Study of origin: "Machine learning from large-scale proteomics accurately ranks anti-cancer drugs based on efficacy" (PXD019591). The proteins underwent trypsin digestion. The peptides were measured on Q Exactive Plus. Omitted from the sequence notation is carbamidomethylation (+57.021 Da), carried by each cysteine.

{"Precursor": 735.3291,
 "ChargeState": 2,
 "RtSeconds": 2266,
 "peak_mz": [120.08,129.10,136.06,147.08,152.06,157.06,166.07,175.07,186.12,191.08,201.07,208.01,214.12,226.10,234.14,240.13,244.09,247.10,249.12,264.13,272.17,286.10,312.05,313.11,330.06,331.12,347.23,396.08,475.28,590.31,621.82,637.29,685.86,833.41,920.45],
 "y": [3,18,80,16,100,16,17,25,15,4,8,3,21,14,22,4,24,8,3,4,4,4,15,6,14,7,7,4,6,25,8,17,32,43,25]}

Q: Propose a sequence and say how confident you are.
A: SSSSSNSGWDQLSK (confident, 99%)

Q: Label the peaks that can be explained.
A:
ion	m/z
y7+	833.41
y5+	590.31
y8+	920.45
b2+	175.07
b3-H2O+	244.09
y2+	234.14
y1-H2O+	129.10
b2-H2O+	157.06
b4-H2O+	331.12
y3+	347.23
y4+	475.28

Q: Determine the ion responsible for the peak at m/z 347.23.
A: m/z 347.23 corresponds to y3+, i.e. the last 3 residues (LSK), charge 1+.